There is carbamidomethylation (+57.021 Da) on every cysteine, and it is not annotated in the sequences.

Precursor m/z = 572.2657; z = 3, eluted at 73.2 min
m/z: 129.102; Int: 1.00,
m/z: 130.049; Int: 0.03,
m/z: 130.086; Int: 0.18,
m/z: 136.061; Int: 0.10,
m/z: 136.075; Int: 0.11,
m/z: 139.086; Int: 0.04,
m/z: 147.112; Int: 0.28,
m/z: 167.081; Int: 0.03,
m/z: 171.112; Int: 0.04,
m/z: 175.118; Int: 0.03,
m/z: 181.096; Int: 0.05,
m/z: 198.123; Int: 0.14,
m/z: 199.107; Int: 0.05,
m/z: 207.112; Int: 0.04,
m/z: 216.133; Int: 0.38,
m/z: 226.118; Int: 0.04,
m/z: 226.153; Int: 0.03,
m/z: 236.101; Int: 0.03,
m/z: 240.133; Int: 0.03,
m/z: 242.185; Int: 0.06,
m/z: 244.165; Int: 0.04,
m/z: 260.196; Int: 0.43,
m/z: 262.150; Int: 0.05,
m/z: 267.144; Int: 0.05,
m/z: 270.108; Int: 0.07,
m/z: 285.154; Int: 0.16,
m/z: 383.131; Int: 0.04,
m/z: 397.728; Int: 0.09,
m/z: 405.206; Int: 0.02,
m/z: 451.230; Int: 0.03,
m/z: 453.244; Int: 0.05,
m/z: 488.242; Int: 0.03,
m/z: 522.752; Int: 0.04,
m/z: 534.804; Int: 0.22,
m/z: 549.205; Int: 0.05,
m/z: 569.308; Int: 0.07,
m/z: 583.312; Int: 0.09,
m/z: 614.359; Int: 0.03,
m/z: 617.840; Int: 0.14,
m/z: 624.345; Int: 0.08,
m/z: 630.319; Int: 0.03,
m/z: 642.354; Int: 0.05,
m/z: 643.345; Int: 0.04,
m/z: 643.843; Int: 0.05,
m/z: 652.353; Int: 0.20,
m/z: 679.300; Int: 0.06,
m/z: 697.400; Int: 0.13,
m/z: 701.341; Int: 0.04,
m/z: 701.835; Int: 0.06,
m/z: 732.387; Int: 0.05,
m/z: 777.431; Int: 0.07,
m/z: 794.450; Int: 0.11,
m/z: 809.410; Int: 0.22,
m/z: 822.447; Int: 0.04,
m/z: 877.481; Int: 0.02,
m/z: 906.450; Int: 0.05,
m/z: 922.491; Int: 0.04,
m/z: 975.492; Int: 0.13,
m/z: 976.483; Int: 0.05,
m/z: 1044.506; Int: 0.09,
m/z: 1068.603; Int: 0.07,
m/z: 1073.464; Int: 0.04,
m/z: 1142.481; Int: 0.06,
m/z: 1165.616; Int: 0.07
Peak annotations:
  147.112 y1 +K
  260.196 y2 +L
  1068.603 y9
  534.804 y9++
  216.133 b2 +SK
  383.131 b3 +S[Phospho]
  129.102 y1-H2O
  130.086 y1-NH3
  242.185 y2-H2O
  617.840 y11-H3PO4++
  701.341 y12-H3PO4++
  198.123 b2-H2O
  199.107 b2-NH3
  285.154 b3-H3PO4
  549.205 b5-H3PO4
Candidate sequences:
- SKS[Phospho]PS[Phospho]PPRLTEDLK 90%
Chemical formula: C67H117N19O29P2 | Theoretical neutral mass: 1713.7740 Da | Error: +0.7 ppm | Matched intensity: 52% | From protein: Apoptotic chromatin condensation inducer in the nucleus (ACIN1, A0A1D5QZ94) | Organism: Macaca mulatta

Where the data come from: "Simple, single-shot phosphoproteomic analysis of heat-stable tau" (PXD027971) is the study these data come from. Species listed for the study: Macaca mulatta and Rattus norvegicus. The study develops an antibody-free, single-shot LC-MS/MS method to profile phosphorylation across the whole heat-stable tau protein, first in young versus aged rat frontal cortex and then in rhesus macaque prefrontal cortex. Macaques of different ages, young (<18 years) and aged (>18 years), including an aged animal with known low tau phosphorylation, were analysed. Each sample was run as total lysate and after TiO2 phosphopeptide enrichment, using either DTT or TCEP reduction. Conditions of this sample: material: dorsolateral prefrontal cortex; time: 7 years of age; age group: young; extract: heat-stable fraction, TiO2 phosphopeptide enrichment. The digesting enzyme was trypsin. Recorded on Q Exactive.